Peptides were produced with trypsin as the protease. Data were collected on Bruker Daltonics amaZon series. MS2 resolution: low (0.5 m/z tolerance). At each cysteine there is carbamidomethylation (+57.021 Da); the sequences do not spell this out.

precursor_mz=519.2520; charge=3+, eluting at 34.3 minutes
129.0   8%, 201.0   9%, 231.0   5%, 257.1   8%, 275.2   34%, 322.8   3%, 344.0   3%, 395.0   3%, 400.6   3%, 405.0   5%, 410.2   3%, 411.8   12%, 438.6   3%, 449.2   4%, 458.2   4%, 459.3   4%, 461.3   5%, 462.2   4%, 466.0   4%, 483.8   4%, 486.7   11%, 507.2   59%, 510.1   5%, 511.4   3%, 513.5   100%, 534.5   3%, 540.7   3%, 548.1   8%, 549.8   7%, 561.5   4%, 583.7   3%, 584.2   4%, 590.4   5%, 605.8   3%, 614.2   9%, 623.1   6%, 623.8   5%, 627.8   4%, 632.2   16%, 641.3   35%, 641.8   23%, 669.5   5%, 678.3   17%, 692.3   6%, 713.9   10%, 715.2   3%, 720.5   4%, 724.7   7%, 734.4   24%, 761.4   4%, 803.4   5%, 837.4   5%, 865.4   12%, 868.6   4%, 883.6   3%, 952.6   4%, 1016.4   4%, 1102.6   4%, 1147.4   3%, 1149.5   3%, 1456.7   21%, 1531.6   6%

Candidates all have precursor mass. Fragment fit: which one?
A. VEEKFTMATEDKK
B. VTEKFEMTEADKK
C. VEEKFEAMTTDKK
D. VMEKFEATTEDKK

Pick B, VTEKFEMTEADKK. Match counts for b and y ions: 9 for A, 18 for B, 6 for C and 7 for D.

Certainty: confident, 99%
Fragment matches: 275.2 is y2; 461.3 is y4; 590.4 is y5; 411.8 is y7²⁺; 549.8 is y9²⁺; 614.2 is y10²⁺; 678.3 is y11²⁺; 1456.7 is y12; 486.7 is y12³⁺; 201.0 is b2; 458.2 is b4; 734.4 is b6; 865.4 is b7; 483.8 is b8²⁺; 548.1 is b9²⁺; 583.7 is b10²⁺; 641.3 is b11²⁺; 257.1 is y2-H2O; 1149.5 is b10-NH3; 632.2 is b11-H2O²⁺; 513.5 is precursor-H2O³⁺